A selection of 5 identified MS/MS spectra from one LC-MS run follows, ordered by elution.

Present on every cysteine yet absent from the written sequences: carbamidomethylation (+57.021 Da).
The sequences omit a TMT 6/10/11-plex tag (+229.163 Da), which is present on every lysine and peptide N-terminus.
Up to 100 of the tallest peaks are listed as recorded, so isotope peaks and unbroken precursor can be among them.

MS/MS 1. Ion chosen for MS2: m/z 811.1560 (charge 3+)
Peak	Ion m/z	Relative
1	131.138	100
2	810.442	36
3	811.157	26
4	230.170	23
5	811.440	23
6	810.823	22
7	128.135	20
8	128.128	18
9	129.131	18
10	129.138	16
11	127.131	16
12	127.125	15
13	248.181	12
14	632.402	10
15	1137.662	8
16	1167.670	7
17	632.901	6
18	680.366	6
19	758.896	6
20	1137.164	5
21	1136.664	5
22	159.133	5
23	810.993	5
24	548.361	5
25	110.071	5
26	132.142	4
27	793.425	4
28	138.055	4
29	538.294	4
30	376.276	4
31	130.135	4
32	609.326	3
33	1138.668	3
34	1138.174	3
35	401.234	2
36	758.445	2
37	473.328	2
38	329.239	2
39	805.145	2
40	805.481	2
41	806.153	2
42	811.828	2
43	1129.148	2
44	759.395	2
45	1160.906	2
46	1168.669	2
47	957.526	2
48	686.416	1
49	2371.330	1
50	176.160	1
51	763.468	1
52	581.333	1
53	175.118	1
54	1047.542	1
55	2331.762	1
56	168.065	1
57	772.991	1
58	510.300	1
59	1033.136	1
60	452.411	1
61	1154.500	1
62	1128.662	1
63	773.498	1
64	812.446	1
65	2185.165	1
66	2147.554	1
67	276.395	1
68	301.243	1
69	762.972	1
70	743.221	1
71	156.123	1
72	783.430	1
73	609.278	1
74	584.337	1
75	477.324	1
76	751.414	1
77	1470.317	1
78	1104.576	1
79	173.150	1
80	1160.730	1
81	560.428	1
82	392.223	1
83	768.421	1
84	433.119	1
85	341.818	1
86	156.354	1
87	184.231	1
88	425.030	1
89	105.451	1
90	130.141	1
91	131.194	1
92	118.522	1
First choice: GNHAAILKPLANSHATK picked at isotope +1 (99%)
Mods: only the fixed ones | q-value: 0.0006
Interpreted peaks: 110.071 is imm. H, 127.125 is reporter ion, 127.131 is reporter ion, 128.128 is reporter ion, 128.135 is reporter ion, 129.131 is reporter ion, 129.138 is reporter ion, 130.135 is reporter ion, 130.141 is reporter ion, 131.138 is reporter ion, 132.142 is reporter ion iso1, 230.170 is cleaved tag, 376.276 is y1, 401.234 is b2, 477.324 is y2, 510.300 is a3, 538.294 is b3, 548.361 is y3, 581.333 is a4, 584.337 is y9++, 609.326 is b4, 632.402 is b8++, 632.901 is b8++ iso1, 680.366 is b5, 762.972 is y10++, 763.468 is y10++ iso1, 772.991 is b11++, 773.498 is b11++ iso1, 805.145 is parent-NH3+++, 805.481 is parent-NH3+++ iso1, 810.823 is parent+++, 811.157 is parent+++ iso1, 957.526 is y7, 1167.670 is y9, 1168.669 is y9 iso1

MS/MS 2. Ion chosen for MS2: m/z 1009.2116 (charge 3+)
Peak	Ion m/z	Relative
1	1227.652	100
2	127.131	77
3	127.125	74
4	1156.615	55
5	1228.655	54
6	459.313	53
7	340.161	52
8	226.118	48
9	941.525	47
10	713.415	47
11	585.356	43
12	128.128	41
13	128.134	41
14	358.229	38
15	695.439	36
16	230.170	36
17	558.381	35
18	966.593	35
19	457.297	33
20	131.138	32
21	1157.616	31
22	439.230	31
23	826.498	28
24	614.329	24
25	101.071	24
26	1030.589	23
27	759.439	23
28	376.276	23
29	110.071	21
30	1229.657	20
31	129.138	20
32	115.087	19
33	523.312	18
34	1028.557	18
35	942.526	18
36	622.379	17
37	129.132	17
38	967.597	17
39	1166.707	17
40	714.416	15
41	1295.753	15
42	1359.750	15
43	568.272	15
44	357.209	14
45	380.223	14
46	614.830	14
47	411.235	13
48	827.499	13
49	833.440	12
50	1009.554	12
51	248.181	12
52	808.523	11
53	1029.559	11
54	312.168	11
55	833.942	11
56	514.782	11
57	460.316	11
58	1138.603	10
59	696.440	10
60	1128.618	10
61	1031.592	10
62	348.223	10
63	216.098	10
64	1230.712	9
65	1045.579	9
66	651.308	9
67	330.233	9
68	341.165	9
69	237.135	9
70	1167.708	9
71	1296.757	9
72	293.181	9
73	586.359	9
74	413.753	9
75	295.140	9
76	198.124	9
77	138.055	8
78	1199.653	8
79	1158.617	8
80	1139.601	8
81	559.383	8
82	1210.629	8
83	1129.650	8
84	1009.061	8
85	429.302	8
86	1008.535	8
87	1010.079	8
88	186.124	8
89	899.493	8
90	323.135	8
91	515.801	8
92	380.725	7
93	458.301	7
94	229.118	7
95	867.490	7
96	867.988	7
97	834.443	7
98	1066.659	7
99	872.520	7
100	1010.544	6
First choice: QVQQLDSQAPQNVETVGTLHVM(+15.99)K picked at isotope +1 (99%)
Mods: oxidation on M22 | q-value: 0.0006
Interpreted peaks: 101.071 is imm. Q, 110.071 is imm. H, 127.125 is reporter ion, 127.131 is reporter ion, 128.128 is reporter ion, 128.134 is reporter ion, 129.132 is reporter ion, 129.138 is reporter ion, 131.138 is reporter ion, 198.124 is int PQ-CO, 216.098 is int SQ, 226.118 is int PQ, 229.118 is int LD, 230.170 is cleaved tag, 237.135 is int HV, 330.233 is a1, 340.161 is int PQN, 341.165 is int PQN iso1, 348.223 is y4-CH4SO++, 358.229 is b1, 376.276 is y1, 380.223 is y4++, 380.725 is y4++ iso1, 429.302 is a2, 439.230 is int PQNV, 457.297 is b2, 458.301 is b2 iso1, 459.313 is y2-CH4SO, 460.316 is y2-CH4SO iso1, 515.801 is y7++, 523.312 is y2, 558.381 is y3-CH4SO, 559.383 is y3-CH4SO iso1, 568.272 is int PQNVE, 585.356 is b3, 586.359 is b3 iso1, 622.379 is y3, 695.439 is y4-CH4SO, 696.440 is y4-CH4SO iso1, 713.415 is b4, 714.416 is b4 iso1, 759.439 is y4, 808.523 is y5-CH4SO, 826.498 is b5, 827.499 is b5 iso1, 867.490 is y14-CH4SO++, 867.988 is y14-CH4SO++ iso1, 872.520 is y5, 899.493 is y14++, 941.525 is b6, 942.526 is b6 iso1, 966.593 is y7-CH4SO, 967.597 is y7-CH4SO iso1, 1028.557 is b7, 1029.559 is b7 iso1, 1030.589 is y7, 1031.592 is y7 iso1, 1128.618 is a8, 1129.650 is y8, 1138.603 is b8-H2O, 1139.601 is b8-H2O iso1, 1156.615 is b8, 1157.616 is b8 iso1, 1158.617 is b8 iso2, 1166.707 is y9-CH4SO, 1167.708 is y9-CH4SO iso1, 1199.653 is a9, 1210.629 is b9-NH3, 1227.652 is b9, 1228.655 is b9 iso1, 1229.657 is b9 iso2, 1230.712 is y9, 1295.753 is y10-CH4SO, 1296.757 is y10-CH4SO iso1, 1359.750 is y10

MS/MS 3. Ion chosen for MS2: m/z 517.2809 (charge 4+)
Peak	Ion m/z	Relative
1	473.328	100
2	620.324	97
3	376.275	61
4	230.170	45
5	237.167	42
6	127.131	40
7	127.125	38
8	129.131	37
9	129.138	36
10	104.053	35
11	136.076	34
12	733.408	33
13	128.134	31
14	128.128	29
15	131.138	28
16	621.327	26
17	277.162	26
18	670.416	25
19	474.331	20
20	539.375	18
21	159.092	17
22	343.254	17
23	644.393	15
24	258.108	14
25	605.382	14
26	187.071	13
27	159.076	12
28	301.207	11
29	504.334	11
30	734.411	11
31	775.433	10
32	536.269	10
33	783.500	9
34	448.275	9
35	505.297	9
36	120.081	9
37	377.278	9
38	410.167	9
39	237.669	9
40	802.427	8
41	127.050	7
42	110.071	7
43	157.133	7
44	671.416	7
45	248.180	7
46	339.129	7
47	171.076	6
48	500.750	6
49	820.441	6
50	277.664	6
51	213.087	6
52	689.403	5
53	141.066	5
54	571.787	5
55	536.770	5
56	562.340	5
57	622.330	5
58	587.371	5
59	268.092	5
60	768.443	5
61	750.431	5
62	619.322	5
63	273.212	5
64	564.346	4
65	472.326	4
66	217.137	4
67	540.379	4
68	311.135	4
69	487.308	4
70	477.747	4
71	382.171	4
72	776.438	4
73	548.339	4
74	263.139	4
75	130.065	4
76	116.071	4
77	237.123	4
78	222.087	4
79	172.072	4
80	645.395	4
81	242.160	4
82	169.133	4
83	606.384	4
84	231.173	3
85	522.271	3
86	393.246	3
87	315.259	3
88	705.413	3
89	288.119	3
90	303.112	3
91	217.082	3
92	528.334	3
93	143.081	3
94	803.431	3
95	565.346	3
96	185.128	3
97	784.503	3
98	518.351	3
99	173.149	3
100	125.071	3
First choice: AFGDLSTN(+0.98)AAIMGNPK (90%)
Mods: deamidation on N8 | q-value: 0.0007
Interpreted peaks: 104.053 is imm. M, 120.081 is imm. F, 127.125 is reporter ion, 127.131 is reporter ion, 128.128 is reporter ion, 128.134 is reporter ion, 129.131 is reporter ion, 129.138 is reporter ion, 131.138 is reporter ion, 143.081 is int AA, 157.133 is int AI-CO, 159.076 is int N(+0.98)A-CO, 172.072 is int GN, 185.128 is int AI, 187.071 is int N(+0.98)A, 217.082 is int TN(+0.98), 230.170 is cleaved tag, 231.173 is cleaved tag iso1, 237.167 is y2++, 237.669 is y2++ iso1, 258.108 is int N(+0.98)AA, 273.212 is a1, 288.119 is int TN(+0.98)A, 301.207 is b1, 303.112 is int MGN, 376.275 is y1, 377.278 is y1 iso1, 448.275 is b2, 473.328 is y2, 474.331 is y2 iso1, 505.297 is b3, 587.371 is y3, 620.324 is b4, 621.327 is b4 iso1, 622.330 is b4 iso2, 644.393 is y4, 645.395 is y4 iso1, 705.413 is a5, 733.408 is b5, 734.411 is b5 iso1, 775.433 is y5, 776.438 is y5 iso1, 802.427 is b6-H2O, 803.431 is b6-H2O iso1, 820.441 is b6

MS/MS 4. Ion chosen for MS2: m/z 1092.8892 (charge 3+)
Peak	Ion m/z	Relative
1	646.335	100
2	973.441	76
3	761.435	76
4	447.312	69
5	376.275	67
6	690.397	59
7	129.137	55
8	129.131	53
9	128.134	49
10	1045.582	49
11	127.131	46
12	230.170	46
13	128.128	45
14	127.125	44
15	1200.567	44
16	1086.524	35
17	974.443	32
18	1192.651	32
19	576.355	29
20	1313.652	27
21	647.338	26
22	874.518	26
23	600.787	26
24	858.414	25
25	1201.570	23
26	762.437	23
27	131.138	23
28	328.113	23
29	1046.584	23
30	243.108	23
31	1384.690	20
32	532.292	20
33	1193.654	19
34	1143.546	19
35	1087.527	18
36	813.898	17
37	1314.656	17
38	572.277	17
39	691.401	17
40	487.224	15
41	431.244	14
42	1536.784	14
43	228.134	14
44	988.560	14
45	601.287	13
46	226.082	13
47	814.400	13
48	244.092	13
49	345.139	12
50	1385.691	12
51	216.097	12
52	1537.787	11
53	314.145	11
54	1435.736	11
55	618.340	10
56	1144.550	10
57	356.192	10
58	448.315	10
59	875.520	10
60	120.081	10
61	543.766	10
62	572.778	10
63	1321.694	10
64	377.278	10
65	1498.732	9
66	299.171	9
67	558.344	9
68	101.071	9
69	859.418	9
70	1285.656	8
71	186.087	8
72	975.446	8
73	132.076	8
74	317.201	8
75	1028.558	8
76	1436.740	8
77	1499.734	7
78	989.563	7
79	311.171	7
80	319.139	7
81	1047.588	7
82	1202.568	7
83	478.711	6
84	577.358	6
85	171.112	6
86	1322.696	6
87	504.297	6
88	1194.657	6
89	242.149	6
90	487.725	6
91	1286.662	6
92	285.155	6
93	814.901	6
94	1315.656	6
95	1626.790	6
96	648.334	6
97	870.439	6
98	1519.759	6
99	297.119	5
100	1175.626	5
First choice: SNTNPDDLGGLANQLTNEFGNLANEAK picked at isotope +1 (99%)
Mods: only the fixed ones | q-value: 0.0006
Interpreted peaks: 101.071 is imm. Q, 120.081 is imm. F, 127.125 is reporter ion, 127.131 is reporter ion, 128.128 is reporter ion, 128.134 is reporter ion, 129.131 is reporter ion, 129.137 is reporter ion, 131.138 is reporter ion, 171.112 is int LG, 186.087 is int AN, 216.097 is int NT, 226.082 is int NE-H2O, 228.134 is int NL, 230.170 is cleaved tag, 242.149 is int QL, 243.108 is int NQ, 244.092 is int NE, 285.155 is int GNL, 299.171 is int LAN, 314.145 is int ANQ, 317.201 is b1, 319.139 is int FGN, 328.113 is int PDD, 345.139 is int TNE, 356.192 is int NQL, 376.275 is y1, 377.278 is y1 iso1, 431.244 is b2, 447.312 is y2, 448.315 is y2 iso1, 504.297 is a3, 532.292 is b3, 558.344 is y3-H2O, 576.355 is y3, 577.358 is y3 iso1, 618.340 is a4, 646.335 is b4, 647.338 is b4 iso1, 690.397 is y4, 691.401 is y4 iso1, 761.435 is y5, 762.437 is y5 iso1, 858.414 is b6, 859.418 is b6 iso1, 874.518 is y6, 875.520 is y6 iso1, 973.441 is b7, 974.443 is b7 iso1, 975.446 is b7 iso2, 988.560 is y7, 989.563 is y7 iso1, 1028.558 is y8-NH3, 1045.582 is y8, 1046.584 is y8 iso1, 1047.588 is y8 iso2, 1086.524 is b8, 1087.527 is b8 iso1, 1143.546 is b9, 1144.550 is b9 iso1, 1175.626 is y9-NH3, 1192.651 is y9, 1193.654 is y9 iso1, 1194.657 is y9 iso2, 1200.567 is b10, 1201.570 is b10 iso1, 1202.568 is b10 iso2, 1285.656 is a11, 1286.662 is a11 iso1, 1313.652 is b11, 1314.656 is b11 iso1, 1315.656 is b11 iso2, 1321.694 is y10, 1322.696 is y10 iso1, 1384.690 is b12, 1385.691 is b12 iso1, 1435.736 is y11, 1436.740 is y11 iso1, 1498.732 is b13, 1499.734 is b13 iso1, 1519.759 is y12-NH3, 1536.784 is y12, 1537.787 is y12 iso1, 1626.790 is b14

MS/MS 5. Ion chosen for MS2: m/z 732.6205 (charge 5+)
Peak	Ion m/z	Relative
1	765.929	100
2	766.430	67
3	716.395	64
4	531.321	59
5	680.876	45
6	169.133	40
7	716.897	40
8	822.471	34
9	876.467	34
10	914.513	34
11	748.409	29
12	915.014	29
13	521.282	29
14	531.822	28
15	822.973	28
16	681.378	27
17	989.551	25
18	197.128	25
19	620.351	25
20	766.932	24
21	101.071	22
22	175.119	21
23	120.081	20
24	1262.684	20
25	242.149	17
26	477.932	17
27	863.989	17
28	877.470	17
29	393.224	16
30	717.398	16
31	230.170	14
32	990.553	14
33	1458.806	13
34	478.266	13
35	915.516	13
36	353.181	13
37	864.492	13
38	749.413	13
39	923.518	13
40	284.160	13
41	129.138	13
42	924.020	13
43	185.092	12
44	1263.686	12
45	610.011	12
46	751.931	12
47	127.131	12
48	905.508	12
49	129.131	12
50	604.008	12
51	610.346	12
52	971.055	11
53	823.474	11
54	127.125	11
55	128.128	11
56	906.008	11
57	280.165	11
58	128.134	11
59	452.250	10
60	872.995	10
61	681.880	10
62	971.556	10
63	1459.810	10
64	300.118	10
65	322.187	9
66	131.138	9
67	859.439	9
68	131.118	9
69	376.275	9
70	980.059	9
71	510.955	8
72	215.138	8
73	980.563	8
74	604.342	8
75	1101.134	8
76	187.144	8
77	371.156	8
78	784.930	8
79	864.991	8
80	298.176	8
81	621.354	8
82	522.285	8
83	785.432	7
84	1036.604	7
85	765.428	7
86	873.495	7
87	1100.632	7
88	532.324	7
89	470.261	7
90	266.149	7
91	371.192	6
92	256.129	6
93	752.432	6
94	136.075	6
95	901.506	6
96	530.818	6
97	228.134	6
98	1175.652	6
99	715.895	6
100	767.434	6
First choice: ASTSQKPSDAVLTTLLQPVSSVIQQVQAFR picked at isotope +1 (99%)
Mods: only the fixed ones | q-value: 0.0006
Interpreted peaks: 101.071 is imm. Q, 120.081 is imm. F, 127.125 is reporter ion, 127.131 is reporter ion, 128.128 is reporter ion, 128.134 is reporter ion, 129.131 is reporter ion, 129.138 is reporter ion, 131.138 is reporter ion, 169.133 is int PV-CO, 175.119 is y1, 185.092 is int PS, 187.144 is int LT-CO, 197.128 is int PV, 215.138 is int LT, 228.134 is int QV, 230.170 is cleaved tag, 242.149 is int LQ, 266.149 is int PVS-H2O, 284.160 is int PVS, 300.118 is int PSD, 322.187 is y2, 371.156 is int PSDA, 371.192 is int PVSS, 393.224 is y3, 470.261 is int PVSSV, 521.282 is y4, 522.285 is y4 iso1, 531.321 is b6++, 531.822 is b6++ iso1, 532.324 is b6++ iso2, 620.351 is y5, 621.354 is y5 iso1, 680.876 is b9++, 681.378 is b9++ iso1, 681.880 is b9++ iso2, 716.395 is b10++, 716.897 is b10++ iso1, 717.398 is b10++ iso2, 748.409 is y6, 749.413 is y6 iso1, 765.929 is b11++, 766.430 is b11++ iso1, 766.932 is b11++ iso2, 767.434 is b11++ iso3, 784.930 is y14-H2O++, 785.432 is y14-H2O++ iso1, 822.471 is b12++, 822.973 is b12++ iso1, 823.474 is b12++ iso2, 859.439 is y7-NH3, 863.989 is b13-H2O++, 864.492 is b13-H2O++ iso1, 864.991 is b13-H2O++ iso2, 872.995 is b13++, 873.495 is b13++ iso1, 876.467 is y7, 877.470 is y7 iso1, 914.513 is b14-H2O++, 915.014 is b14-H2O++ iso1, 915.516 is b14-H2O++ iso2, 923.518 is b14++, 924.020 is b14++ iso1, 971.055 is b15-H2O++, 971.556 is b15-H2O++ iso1, 980.059 is b15++, 980.563 is b15++ iso1, 989.551 is y8, 990.553 is y8 iso1, 1036.604 is b16++, 1100.632 is b17++, 1101.134 is b17++ iso1, 1175.652 is y10, 1262.684 is y11, 1263.686 is y11 iso1, 1458.806 is y13, 1459.810 is y13 iso1

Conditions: The origin of the sample is Oreochromis niloticus niloticus. Sample details: fraction: 10. enzyme=trypsin. Measured on Q Exactive (HCD).